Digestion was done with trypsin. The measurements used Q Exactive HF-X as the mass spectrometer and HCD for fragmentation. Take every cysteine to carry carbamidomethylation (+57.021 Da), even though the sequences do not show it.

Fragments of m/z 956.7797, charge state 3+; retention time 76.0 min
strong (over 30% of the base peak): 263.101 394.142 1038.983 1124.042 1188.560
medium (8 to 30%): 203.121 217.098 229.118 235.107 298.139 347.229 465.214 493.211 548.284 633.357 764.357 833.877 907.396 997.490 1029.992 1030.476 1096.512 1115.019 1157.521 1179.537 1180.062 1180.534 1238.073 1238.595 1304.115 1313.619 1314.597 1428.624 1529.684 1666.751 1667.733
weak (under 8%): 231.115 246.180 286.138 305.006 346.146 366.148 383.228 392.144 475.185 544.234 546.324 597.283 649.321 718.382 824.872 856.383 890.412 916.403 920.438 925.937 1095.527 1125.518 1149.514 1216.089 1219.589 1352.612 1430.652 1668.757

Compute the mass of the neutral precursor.
The expression (m/z − 1.00728) × 3 evaluates to 2867.317 Da.

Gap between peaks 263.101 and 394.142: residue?
The residue matching the gap of 131.041 is methionine (M), residue mass 131.040.

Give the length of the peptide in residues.
26 residues long.

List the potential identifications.
FDMVEGLPEALHTDGVCSNYSAQTVK
Reliability: 0.99
Competing matches: none close

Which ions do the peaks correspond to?
1038.983,y19^2
263.101,b2
394.142,b3
1124.042,y21^2
1188.560,y22^2
1529.684,y14
1180.062,y22-NH3^2
1313.619,y12
833.877,y15^2
1238.595,y11-H2O
1157.521,y10
1029.992,y19-H2O^2
203.121,internal MV-CO
1666.751,y15
1030.476,y19-NH3^2
1238.073,y23^2
1428.624,y13
1179.537,y22-H2O^2
235.107,a2
298.139,internal PEA
347.229,y3
633.357,y6
229.118,internal VE
465.214,a4
548.284,internal PEALH
1115.019,y21-H2O^2
997.490,y9
493.211,b4
366.148,a3
890.412,y16^2
231.115,internal MV
925.937,y17^2
475.185,internal DMVE
1095.527,y20^2
546.324,y5
246.180,y2
1352.612,b25-H2O^2
824.872,y15-H2O^2
286.138,internal VEG

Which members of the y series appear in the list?
y2, y3, y5, y6, y9, y10, y12, y13, y14, y15, y16, y17, y19, y20, y21, y22 and y23.

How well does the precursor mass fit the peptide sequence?
Against the calculated m/z of 956.7775, the error is +2.3 ppm.

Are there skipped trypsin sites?
No missed sites.